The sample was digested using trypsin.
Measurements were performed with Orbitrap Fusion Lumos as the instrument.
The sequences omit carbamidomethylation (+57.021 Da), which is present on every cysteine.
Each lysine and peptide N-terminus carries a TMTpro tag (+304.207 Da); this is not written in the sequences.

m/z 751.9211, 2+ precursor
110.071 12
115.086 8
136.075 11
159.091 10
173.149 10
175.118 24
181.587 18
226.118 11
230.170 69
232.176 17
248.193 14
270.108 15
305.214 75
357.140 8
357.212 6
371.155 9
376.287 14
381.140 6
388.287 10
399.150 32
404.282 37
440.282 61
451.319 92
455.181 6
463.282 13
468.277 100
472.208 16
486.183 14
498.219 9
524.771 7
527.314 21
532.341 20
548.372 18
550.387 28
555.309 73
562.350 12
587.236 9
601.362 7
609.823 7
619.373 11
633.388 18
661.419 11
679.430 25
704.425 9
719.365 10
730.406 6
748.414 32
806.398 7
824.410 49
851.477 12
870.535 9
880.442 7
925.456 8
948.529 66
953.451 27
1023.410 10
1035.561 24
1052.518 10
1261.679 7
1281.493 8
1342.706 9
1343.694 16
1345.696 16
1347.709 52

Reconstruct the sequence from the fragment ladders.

The precursor ion at m/z 751.9211 carries charge 2+, so its neutral mass is 1501.828 Da.

From a start of water plus a proton (19.018), the y ions read from the C-terminal end:
y1 451.319: +432.301 = K(+304.21)
y2 550.387: +99.068 = V
y3 679.430: +129.043 = E
y5 851.477: +172.047 = possibly D + G
y6 948.529: +97.052 = P
y7 1035.561: +87.032 = S
From the end of the y ladder to the whole peptide (MH+): 467.27 = Y with the terminal +304.21

Reading from the N-terminal end, the b series starts at a proton (1.007):
b1 468.277: +467.270 = Y with the terminal +304.21
b2 555.309: +87.032 = S
b? 824.410: +269.101 = a gap, left open
b? 953.451: +129.041 = E
b? 1052.518: +99.067 = V
Step from the final b ion to the whole peptide (MH+ - H2O): 432.31 = K(+304.21)

So far the sequence reads YSP[172.047]EVK, with masses in place of the unread parts.

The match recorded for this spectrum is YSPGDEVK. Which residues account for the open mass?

172.047: GD, 172.048 by calculation
Peptide mass: 1501.827 Da (calculated).

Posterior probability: 99%
Fragment assignments:
| m/z | ion |
|---|---|
| 451.319 | y1 |
| 550.387 | y2 |
| 679.430 | y3 |
| 851.477 | y5 |
| 948.529 | y6 |
| 1035.561 | y7 |
| 468.277 | b1 |
| 555.309 | b2 |
| 824.410 | b5 |
| 953.451 | b6 |
| 1052.518 | b7 |
| 661.419 | y3-H2O |
| 806.398 | b5-H2O |
| 440.282 | a1 |
| 527.314 | a2 |
| 925.456 | a6 |
| 270.108 | internal PGD |
| 357.140 | internal SPGD |
| 399.150 | internal PGDE |
| 498.219 | internal PGDEV |
| 136.075 | imm(Y) |
| 305.214 | tag ion |